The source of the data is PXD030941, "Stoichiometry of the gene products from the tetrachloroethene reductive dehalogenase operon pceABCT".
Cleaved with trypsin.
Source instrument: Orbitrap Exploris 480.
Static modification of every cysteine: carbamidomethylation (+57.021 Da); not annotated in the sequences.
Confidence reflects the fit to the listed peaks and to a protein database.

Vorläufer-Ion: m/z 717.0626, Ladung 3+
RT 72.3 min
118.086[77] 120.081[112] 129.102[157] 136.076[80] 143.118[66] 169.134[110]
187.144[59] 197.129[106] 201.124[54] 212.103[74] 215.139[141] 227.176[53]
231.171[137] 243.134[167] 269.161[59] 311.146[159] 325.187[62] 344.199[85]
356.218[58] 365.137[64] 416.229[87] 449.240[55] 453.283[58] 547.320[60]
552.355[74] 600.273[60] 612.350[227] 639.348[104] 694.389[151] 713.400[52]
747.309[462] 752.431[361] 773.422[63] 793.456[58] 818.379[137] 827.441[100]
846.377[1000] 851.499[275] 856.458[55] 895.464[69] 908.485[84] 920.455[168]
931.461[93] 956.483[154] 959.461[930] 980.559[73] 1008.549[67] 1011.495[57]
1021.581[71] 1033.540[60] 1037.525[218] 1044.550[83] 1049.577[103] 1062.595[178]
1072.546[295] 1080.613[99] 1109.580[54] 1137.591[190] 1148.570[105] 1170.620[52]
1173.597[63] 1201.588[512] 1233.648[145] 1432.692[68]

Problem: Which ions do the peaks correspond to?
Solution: 269.161 y2 +IH, 416.229 y3 +F, 612.350 y5 +PV, 713.400 y6 +T, 827.441 y7 +N, 956.483 y8 +E, 1170.620 y10 +TL, 639.348 b6, 752.431 b7 +L, 851.499 b8 +V, 1080.613 b10 +QT, 1062.595 b10-H2O, 325.187 int. PNL, 344.199 int. PVF, 453.283 int. IKPN, 120.081 immonium F

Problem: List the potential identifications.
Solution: DAIKPNLVQTLENTPVFIH (secure)